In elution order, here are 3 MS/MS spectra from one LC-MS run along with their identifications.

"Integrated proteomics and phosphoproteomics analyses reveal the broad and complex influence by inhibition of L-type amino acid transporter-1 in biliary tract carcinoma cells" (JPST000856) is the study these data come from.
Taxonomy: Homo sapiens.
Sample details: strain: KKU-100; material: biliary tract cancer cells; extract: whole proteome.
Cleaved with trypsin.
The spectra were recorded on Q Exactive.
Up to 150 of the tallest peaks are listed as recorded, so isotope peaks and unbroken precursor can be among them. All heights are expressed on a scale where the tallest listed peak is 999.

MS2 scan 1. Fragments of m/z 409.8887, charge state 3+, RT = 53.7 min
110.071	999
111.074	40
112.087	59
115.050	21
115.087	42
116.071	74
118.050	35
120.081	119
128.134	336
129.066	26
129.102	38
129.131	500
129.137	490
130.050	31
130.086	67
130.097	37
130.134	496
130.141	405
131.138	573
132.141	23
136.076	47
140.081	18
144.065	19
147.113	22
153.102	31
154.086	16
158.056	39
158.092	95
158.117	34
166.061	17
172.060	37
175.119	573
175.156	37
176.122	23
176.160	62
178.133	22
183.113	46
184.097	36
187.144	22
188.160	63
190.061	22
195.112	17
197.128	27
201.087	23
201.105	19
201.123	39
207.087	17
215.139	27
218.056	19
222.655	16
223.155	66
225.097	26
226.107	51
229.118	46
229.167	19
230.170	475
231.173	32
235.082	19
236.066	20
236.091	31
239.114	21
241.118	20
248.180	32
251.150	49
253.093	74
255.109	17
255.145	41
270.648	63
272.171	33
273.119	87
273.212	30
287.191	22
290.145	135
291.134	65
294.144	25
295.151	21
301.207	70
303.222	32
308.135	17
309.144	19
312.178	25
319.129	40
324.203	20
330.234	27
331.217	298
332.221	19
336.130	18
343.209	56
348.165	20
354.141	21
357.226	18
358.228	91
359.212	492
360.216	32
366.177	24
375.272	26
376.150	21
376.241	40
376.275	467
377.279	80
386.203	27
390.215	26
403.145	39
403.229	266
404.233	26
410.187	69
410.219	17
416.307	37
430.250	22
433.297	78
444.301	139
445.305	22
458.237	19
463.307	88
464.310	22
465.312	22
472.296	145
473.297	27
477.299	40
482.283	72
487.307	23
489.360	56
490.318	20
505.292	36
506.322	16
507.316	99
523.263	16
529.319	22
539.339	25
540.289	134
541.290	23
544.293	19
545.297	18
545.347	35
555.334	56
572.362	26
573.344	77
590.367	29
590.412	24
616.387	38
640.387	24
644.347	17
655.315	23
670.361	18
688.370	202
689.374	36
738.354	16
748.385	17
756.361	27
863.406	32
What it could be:
* (tmt)-EITDHLDR | high
Elemental formula: C49[13C]4H87N14[15N]O18; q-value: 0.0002
Assigned peaks: imm. H = 110.07 | reporter = 131.14 | y1 = 175.12 | reporter = 129.13 | reporter = 130.13 | b1 = 359.21 | reporter = 129.14 | whole tag = 230.17 | reporter = 130.14 | reporter = 128.13 | a1 = 331.22 | y3 = 403.23 | b4 = 688.37 | b2 = 472.30 | a2 = 444.30 | y2 = 290.15 | y4 = 540.29 | y1-NH3 = 158.09 | y2-NH3 = 273.12 | b3 = 573.34 | int(DH) = 253.09 | int(HL-CO) = 223.16 | y4 2+ = 270.65 | imm. R-NH3 = 112.09 | b3-H2O = 555.33 | int(HL) = 251.15 | int(LD) = 229.12 | imm. H isotope = 111.07 | int(LD-CO) = 201.12 | b4 isotope = 689.37 | a3 = 545.35 | whole tag isotope = 231.17 | b1 isotope = 360.22 | y6 = 756.36 | int(IT-H2O) = 197.13 | int(IT) = 215.14 | y3-NH3 = 386.20 | b2 isotope = 473.30 | int(DH-CO) = 225.10 | y3 isotope = 404.23 | int(DHL) = 366.18 | y4 isotope = 541.29 | y1 isotope = 176.12 | y5 = 655.32 | reporter isotope = 132.14 | int(IT-CO) = 187.14 | a2 isotope = 445.31 | int(TDH) = 354.14 | a1 isotope = 332.22 | int(TDH-H2O) = 336.13 | b4-H2O = 670.36 | y6-H2O = 738.35 | y4-NH3 = 523.26

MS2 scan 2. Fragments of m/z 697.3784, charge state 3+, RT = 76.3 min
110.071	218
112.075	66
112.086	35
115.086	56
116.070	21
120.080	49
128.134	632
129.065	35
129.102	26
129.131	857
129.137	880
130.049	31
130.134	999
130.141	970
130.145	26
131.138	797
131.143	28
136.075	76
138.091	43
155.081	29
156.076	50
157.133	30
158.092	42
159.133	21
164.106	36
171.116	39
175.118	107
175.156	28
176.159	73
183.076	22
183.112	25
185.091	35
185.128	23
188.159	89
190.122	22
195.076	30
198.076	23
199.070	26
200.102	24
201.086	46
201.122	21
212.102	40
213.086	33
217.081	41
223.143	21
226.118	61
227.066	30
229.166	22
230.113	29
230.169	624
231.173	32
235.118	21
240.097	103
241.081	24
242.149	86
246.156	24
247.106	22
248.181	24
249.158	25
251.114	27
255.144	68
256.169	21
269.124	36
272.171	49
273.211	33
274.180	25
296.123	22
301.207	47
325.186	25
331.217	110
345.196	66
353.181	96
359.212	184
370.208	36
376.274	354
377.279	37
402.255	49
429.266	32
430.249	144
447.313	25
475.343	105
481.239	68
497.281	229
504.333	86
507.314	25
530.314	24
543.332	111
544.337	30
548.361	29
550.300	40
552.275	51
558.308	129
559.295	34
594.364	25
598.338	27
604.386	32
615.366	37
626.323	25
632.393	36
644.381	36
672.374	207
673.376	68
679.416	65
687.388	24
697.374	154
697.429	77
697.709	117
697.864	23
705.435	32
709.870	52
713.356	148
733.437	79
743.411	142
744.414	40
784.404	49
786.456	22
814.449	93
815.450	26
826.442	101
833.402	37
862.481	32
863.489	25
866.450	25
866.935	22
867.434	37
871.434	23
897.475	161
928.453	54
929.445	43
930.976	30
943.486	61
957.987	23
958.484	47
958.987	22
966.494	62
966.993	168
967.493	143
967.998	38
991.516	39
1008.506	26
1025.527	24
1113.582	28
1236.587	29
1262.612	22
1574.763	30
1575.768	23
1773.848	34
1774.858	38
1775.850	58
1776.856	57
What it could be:
* (tmt)-EALEAAEREETQQK(tmt) | high
Elemental formula: C82[13C]8H150N22[15N]2O32; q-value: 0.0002
Assigned peaks: reporter = 130.13 | reporter = 130.14 | reporter = 129.14 | reporter = 129.13 | reporter = 131.14 | reporter = 128.13 | whole tag = 230.17 | y1 = 376.27 | b4 = 672.37 | b1 = 359.21 | p 3+ = 697.37 | b2 = 430.25 | b5 = 743.41 | p 3+ isotope = 697.71 | b3 = 543.33 | a1 = 331.22 | b6 = 814.45 | y2 = 504.33 | y4 = 733.44 | b4 isotope = 673.38 | b7 = 943.49 | y10 2+ = 709.87 | a2 = 402.26 | b5 isotope = 744.41 | b8 2+ = 550.30 | y6 = 991.52 | y1 isotope = 377.28 | y3-NH3 = 615.37 | a4 = 644.38 | y3 = 632.39 | imm. R-NH3 = 112.09 | whole tag isotope = 231.17 | y5 = 862.48 | b3 isotope = 544.34 | reporter = 131.14 | reporter = 130.15 | b6 isotope = 815.45 | y13 2+ = 866.45 | y5 isotope = 863.49 | a6 = 786.46

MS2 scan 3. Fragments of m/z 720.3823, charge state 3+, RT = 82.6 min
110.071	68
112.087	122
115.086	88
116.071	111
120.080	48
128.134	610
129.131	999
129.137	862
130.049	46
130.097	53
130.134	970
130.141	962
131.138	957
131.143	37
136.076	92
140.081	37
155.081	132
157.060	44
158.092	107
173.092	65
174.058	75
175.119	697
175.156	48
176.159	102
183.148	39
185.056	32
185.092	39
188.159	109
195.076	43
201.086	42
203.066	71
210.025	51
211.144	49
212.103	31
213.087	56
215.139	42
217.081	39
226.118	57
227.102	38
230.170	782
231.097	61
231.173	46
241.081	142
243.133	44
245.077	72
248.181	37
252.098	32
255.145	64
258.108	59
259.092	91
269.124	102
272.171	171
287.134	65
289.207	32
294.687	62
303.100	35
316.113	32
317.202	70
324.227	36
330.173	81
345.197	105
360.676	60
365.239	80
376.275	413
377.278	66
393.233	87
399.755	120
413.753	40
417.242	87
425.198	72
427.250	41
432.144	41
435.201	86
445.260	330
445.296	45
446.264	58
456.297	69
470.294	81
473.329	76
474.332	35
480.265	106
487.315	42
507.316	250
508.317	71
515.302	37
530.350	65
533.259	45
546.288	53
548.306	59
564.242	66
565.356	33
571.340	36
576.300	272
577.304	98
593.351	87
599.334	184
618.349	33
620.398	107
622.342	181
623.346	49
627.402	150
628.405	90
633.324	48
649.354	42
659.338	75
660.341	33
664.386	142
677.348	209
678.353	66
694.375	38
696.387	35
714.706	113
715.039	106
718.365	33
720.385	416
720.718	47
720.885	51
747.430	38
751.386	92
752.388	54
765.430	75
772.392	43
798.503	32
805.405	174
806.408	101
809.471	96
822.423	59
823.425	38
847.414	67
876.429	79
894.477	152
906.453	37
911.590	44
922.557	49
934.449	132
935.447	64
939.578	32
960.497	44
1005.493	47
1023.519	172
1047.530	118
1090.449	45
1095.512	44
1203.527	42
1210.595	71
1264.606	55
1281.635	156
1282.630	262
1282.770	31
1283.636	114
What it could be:
* (tmt)-TREPLILEEEREMER | high
Elemental formula: C88[13C]4H156N25[15N]O31S; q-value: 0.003
Assigned peaks: reporter = 129.13 | reporter = 130.13 | reporter = 130.14 | reporter = 131.14 | reporter = 129.14 | whole tag = 230.17 | y1 = 175.12 | reporter = 128.13 | p 3+ = 720.39 | b3-NH3 = 599.33 | imm. R-NH3 = 112.09 | p-NH3 3+ = 714.71 | y1-NH3 = 158.09 | p-NH3 3+ isotope = 715.04 | b5-NH3 = 809.47 | y3 = 435.20 | b6 2+ = 470.29 | y6 2+ = 425.20 | y4 = 564.24 | y2-NH3 = 287.13 | y5 2+ = 360.68 | b6-NH3 = 922.56 | p 3+ isotope = 720.72 | whole tag isotope = 231.17 | y8-NH3 = 1090.45 | a6 = 911.59 | y12 2+ = 772.39 | y9-NH3 = 1203.53 | b2 = 487.32 | b5 2+ = 413.75 | reporter = 131.14 | y14-NH3 2+ = 906.45 | b4-NH3 = 696.39 | b6 = 939.58
Looks chimeric with: (tmt)-SQMTQEASDEAEDMK(tmt), 3+, precursor 720.01. Ions: y1 = 376.28 | b2 = 445.26 | y2 = 507.32 | b3 = 576.30 | y3 = 622.34 | b4 = 677.35 | y4 = 751.39 | b5 = 805.41 | y5 = 822.42 | b6 = 934.45